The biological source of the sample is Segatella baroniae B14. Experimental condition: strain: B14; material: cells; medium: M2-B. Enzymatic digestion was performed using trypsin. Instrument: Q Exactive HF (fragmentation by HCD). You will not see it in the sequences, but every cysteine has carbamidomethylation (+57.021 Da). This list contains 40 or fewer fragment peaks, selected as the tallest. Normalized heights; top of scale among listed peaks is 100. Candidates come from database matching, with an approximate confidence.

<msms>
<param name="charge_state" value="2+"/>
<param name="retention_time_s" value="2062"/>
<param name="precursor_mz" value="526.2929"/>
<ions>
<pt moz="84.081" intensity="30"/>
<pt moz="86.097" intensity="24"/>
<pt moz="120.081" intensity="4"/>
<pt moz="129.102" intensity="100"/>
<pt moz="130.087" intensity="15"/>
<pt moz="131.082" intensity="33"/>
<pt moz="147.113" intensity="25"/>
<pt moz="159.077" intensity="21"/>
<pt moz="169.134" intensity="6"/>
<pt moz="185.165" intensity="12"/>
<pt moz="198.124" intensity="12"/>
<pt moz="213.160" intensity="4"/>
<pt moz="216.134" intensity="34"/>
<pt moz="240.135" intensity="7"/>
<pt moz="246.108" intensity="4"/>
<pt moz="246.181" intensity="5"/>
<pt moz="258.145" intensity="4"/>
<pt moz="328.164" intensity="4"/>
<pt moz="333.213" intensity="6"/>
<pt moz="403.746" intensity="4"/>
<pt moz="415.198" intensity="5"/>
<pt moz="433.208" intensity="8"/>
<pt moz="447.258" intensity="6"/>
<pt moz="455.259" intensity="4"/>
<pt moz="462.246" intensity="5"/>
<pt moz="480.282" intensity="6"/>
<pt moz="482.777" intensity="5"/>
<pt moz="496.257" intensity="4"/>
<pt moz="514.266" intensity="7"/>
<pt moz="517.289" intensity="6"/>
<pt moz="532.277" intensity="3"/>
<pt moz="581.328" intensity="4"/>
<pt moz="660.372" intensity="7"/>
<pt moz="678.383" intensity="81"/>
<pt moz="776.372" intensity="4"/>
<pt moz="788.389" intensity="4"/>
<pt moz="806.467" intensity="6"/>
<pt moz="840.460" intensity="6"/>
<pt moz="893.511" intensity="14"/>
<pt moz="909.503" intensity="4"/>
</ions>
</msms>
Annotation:
y1 147.113
y2 246.181
y3 333.213
y4 480.282
y5 581.328
y6 678.383
y7++ 403.746
y8 893.511
y8++ 447.258
y9++ 482.777
b2 159.077
b3 246.108
y1-H2O 129.102
y1-NH3 130.087
y6-H2O 660.372
b8-H2O 788.389
a2 131.082
p-H2O++ 517.289
int(SK-H2O) 198.124
int(SK) 216.134
int(PTFS) 433.208
int(PTFSV) 532.277
imm. K-NH3 84.081
imm. F 120.081
Ranking:
1) SASKPTFSVK (confidence 99%)
Modifications: none; Calculated monoisotopic mass: 1050.5710 Da; Precursor error: +0.3 ppm; Matched intensity: 80%; Bonds covered: 9 of 9; Measured neutral mass: 1050.571 Da; Order not fixed by the main ion series: none